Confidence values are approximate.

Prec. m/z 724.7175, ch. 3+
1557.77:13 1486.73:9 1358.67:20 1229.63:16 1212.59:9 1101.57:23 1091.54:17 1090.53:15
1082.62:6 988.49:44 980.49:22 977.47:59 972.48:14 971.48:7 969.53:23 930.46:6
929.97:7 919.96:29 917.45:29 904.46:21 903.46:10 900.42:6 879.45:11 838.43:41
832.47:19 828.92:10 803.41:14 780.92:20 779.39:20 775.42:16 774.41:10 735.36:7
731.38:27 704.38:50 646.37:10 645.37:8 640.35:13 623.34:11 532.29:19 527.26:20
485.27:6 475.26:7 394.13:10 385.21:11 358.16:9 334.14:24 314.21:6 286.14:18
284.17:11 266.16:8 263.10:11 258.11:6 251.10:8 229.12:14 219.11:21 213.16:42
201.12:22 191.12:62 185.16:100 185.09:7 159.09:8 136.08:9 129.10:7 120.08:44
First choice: VITTTVAQEQLANYINEHK (confident)
Modified residues: none
Molecular formula: C95H154N26O32
Error: +3.9 ppm
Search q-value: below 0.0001
Source protein: Phosphoglycerate dehydrogenase (Celly_2991, F0RCS6)
Position in protein: 25-43
Protein's organism: Cellulophaga lytica
Precursor neutral mass: 2171.131 Da
Explained peaks: [(129.10, "y1-H2O"), (136.08, "immonium Y"), (185.16, "a2"), (213.16, "b2"), (266.16, "y2-H2O"), (284.17, "y2"), (314.21, "b3"), (527.26, "y4"), (640.35, "y5"), (735.36, "y12-NH3++"), (779.39, "y13++"), (803.41, "y6"), (828.92, "y14++"), (879.45, "y15++"), (900.42, "y7-NH3"), (917.45, "y7"), (929.97, "y16++"), (971.48, "y17-H2O++"), (980.49, "y17++"), (988.49, "y8"), (1101.57, "y9"), (1212.59, "y10-NH3"), (1229.63, "y10"), (1358.67, "y11"), (1486.73, "y12"), (1557.77, "y13")]
Further peaks fit a co-eluting peptide: DLEWEELGGGVSR (2+, m/z 723.85): b2 229.12, b3 358.16, y5 475.26, y6 532.29, y7 645.37, y8 774.41, y9 903.46

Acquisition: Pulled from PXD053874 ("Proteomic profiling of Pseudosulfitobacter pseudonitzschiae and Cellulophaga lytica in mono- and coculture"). Species in the dataset: Cellulophaga lytica and Pseudosulfitobacter pseudonitzschiae. Sample conditions: material: cells from agar colonies; medium: RMAR agar (1.2% agar). The proteins underwent trypsin digestion. MS2 spectra: HCD, acquired on Orbitrap Exploris 480.